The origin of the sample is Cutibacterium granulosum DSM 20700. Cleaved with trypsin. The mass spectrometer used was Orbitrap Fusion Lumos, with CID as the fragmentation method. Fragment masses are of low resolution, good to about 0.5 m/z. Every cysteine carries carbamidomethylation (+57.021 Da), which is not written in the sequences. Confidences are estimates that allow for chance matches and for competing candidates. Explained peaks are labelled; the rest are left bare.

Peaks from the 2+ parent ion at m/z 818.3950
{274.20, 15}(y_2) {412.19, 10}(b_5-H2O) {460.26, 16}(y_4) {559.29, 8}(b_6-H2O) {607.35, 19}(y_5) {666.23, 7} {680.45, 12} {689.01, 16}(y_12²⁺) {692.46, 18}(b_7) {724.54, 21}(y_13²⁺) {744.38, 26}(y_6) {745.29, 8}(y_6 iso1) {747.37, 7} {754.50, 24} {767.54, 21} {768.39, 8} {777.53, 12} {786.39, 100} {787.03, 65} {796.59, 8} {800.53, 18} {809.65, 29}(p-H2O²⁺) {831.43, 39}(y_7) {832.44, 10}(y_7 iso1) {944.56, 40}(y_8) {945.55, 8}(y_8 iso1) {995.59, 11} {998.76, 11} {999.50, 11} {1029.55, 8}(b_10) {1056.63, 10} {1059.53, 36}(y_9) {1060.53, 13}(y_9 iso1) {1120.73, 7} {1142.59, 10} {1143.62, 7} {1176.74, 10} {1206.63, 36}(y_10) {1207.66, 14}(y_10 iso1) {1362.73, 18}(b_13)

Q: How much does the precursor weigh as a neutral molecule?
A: 1634.775 Da. Working: subtract the proton mass 1.00728 from the m/z, then multiply by 2.

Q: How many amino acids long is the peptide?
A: 15 residues.

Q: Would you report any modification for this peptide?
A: Yep: oxidation on M11.

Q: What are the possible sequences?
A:
- TSAGLFDLSHM(ox)GEVR: 0.99

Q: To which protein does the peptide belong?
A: Aminomethyltransferase (gcvT, U1FAV6), residues 46 to 60.

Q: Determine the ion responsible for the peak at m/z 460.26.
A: The peak at m/z 460.26 comes from y_4, that is, the last 4 residues (GEVR), charge 1+.

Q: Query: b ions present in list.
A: b7, b10 and b13.